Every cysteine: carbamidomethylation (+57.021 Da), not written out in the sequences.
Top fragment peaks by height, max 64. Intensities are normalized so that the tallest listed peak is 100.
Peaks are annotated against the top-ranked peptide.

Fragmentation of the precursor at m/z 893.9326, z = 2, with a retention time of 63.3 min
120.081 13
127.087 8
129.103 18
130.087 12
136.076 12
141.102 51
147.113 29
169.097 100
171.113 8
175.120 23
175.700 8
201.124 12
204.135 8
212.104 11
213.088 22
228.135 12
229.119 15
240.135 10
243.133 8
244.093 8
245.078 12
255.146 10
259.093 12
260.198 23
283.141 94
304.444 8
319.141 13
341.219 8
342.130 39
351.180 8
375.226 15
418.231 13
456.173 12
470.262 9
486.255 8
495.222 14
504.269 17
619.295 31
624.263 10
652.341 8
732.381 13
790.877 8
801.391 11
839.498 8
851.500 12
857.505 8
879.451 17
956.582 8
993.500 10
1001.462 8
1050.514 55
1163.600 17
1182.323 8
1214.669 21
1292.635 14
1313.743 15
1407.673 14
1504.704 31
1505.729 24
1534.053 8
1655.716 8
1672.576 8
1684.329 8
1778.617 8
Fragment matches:
ion	m/z
imm(F)	120.081
y1-H2O	129.103
y1-NH3	130.087
a2	141.102
y1	147.113
b2	169.097
int(IG)	171.113
int(ID-CO)	201.124
int(NP)	212.104
int(PD)	213.088
int(ID)	229.119
int(EI)	243.133
int(DE)	245.078
a3	255.146
y2	260.198
b3	283.141
int(GNF)	319.141
int(PDE)	342.130
y3	375.226
int(NPDE)	456.173
y4-H2O	486.255
b5	495.222
y4	504.269
y5	619.295
b6	624.263
y6	732.381
y7	879.451
y8	993.500
y9	1050.514
y10	1163.600
y11	1292.635
y12	1407.673
y13	1504.704
Peptide: PANPDEIGNFIDEN[Deamidated]LK [high, 99%]
Mods: deamidation on N14
Molecular formula: C78H119N19O29
Monoisotopic mass: 1785.8421 Da
Precursor mass error: +4.8 ppm
Explained intensity: 70%
Bond coverage: 14 of 15
Protein: Cadherin-1 (CDH1, P12830)
Protein positions: 801-816
Protein's organism: Homo sapiens
Precursor neutral mass: 1785.851 Da

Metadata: The sample derives from Homo sapiens. The sample: clinical group: histologically normal; time: adult; material: esophagus; extract: basic reversed-phase peptide fractionation; method: basic reversed-phase fractionation, LTQ Orbitrap Elite; fraction: 10. The digesting enzyme was trypsin. The experiment used HCD for fragmentation.